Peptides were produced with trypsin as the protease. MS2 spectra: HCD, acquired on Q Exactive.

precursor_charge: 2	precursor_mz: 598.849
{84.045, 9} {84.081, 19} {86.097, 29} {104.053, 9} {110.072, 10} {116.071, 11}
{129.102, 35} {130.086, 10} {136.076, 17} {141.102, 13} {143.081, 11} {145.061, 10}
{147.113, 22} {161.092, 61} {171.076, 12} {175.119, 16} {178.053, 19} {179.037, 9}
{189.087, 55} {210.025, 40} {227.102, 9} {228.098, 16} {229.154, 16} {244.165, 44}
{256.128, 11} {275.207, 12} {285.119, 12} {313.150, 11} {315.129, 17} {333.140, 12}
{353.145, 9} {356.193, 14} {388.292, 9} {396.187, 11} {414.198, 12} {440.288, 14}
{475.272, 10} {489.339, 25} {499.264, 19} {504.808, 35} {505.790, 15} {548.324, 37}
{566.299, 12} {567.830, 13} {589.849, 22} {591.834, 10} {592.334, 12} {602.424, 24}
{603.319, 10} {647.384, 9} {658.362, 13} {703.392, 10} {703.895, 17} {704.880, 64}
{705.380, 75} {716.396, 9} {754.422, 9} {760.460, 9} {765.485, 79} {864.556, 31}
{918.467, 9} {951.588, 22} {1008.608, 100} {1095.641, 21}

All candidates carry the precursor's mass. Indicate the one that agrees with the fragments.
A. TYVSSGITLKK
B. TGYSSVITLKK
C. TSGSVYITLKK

It's C: TSGSVYITLKK. The number of matched b and y ions is 7 for A, 7 for B and 14 for C.

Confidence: secure, 99%
Annotation:
147.113  y1
275.207  y2
388.292  y3
489.339  y4
602.424  y5
765.485  y6
864.556  y7
951.588  y8
1008.608  y9
504.808  y9 2+
1095.641  y10
548.324  y10 2+
189.087  b2
333.140  b4
129.102  y1-H2O
130.086  y1-NH3
171.076  b2-H2O
228.098  b3-H2O
315.129  b4-H2O
414.198  b5-H2O
161.092  a2
589.849  precursor-H2O 2+
145.061  SG internal
84.081  imm K-NH3
86.097  imm L/I
136.076  imm Y